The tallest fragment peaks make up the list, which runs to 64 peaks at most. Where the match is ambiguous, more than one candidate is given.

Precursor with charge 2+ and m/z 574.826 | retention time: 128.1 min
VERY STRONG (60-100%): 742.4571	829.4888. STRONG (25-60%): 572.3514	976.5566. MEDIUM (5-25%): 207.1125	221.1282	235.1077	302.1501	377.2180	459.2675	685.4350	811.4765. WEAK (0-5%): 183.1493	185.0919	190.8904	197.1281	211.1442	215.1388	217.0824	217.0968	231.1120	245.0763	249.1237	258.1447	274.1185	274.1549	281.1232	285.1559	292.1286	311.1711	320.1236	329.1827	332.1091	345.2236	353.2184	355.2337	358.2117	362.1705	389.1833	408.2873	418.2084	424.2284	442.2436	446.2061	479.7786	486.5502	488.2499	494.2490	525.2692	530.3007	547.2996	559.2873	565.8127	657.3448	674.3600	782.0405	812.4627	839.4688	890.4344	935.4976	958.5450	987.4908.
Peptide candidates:
* ATFSGIINGLR (prob. 0.99)
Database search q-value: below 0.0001; From protein: Citrate lyase, subunit1 (CT1089, Q8KDG1)
Labelled peaks:
ion	m/z
y3	345.2236
y4	459.2675
y5	572.3514
y6	685.4350
y7	742.4571
y8	829.4888
y9	976.5566
y4-NH3	442.2436
y8-H2O	811.4765
y8-NH3	812.4627
y9-H2O	958.5450
y9-H2O++	479.7786
y10-H2O++	530.3007
b3-H2O	302.1501
b4-H2O	389.1833
b5-H2O	446.2061
b6-H2O	559.2873
int(FS-CO)	207.1125
int(FS-H2O)	217.0968
int(TF-CO)	221.1282
int(TF-H2O)	231.1120
int(FS)	235.1077
int(TF)	249.1237
int(SGI)	258.1447
int(FSG-H2O)	274.1185
int(ING)	285.1559
int(FSG)	292.1286

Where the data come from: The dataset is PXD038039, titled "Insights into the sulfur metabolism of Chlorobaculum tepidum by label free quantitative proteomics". Organism: Chlorobaculum tepidum TLS. Conditions of this sample: material: whole cell lysate; time: 20 hours post incubation. The protein sample was treated with trypsin for digestion. Acquired with HCD fragmentation.